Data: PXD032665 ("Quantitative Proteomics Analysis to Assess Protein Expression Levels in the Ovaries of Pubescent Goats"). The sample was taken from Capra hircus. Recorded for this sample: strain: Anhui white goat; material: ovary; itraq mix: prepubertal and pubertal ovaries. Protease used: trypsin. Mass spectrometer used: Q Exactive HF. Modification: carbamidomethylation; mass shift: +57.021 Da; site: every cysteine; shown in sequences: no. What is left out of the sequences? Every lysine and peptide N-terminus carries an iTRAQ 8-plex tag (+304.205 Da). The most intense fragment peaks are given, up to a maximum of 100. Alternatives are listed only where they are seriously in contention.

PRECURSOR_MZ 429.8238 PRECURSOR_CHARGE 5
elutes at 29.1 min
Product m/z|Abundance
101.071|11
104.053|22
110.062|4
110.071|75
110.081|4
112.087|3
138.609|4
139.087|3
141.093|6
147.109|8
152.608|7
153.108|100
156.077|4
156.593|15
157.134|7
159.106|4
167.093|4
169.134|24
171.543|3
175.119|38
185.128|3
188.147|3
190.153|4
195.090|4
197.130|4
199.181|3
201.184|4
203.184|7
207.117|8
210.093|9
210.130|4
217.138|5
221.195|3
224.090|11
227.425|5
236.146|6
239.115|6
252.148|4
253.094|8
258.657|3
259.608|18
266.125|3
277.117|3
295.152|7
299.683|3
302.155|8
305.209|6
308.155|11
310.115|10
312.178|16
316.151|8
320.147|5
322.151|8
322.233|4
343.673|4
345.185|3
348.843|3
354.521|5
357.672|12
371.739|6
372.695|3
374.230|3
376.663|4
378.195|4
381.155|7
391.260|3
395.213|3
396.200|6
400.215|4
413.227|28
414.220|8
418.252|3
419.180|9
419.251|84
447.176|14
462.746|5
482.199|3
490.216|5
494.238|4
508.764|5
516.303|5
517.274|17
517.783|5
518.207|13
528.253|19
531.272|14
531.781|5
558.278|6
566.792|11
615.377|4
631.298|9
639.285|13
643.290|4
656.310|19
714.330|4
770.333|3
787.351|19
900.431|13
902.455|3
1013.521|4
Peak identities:
y1 +R	175.119
y2 +H	312.178
y2++	156.593
y3 +T	413.227
y3++	207.117
y4 +D	528.253
y5 +Q	656.310
y6 +M	787.351
y7 +L	900.431
y8 +L	1013.521
b1 +N	419.251
b2 +P	516.303
b3 +V	615.377
b6++ +HN(deam)G	462.746
b7++ +H	531.272
b7+++	354.521
b8++ +A	566.792
b8+++	378.195
y2-NH3	295.152
y3-H2O	395.213
y3-NH3	396.200
y5-NH3	639.285
y5-NH3++	320.147
y6-NH3	770.333
b8-NH3++	558.278
a1	391.260
internal-AL-CO	157.134
internal-GH-CO	167.093
internal-PV-CO	169.134
internal-AL	185.128
internal-GH	195.090
internal-PV	197.130
internal-TH	239.115
internal-HN(deam)	253.094
internal-GHA	266.125
internal-HN(deam)G	310.115
internal-N(deam)GHA	381.155
internal-HN(deam)GH	447.176
internal-QDTH	482.199
internal-PVHN(deam)GH	643.290
Imm-Q	101.071
Imm-M	104.053
Imm-H	110.071
Imm-R-NH3	112.087
What it could be: {"NPVHN(deam)GHALLMQDTHR": 0.95}
Modified residues: deamidation on N5; Precursor error: -1.2 ppm; Share of listed intensity explained: 57%; Cleavages seen: 13 of 15; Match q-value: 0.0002; Observed mass: 2144.083 Da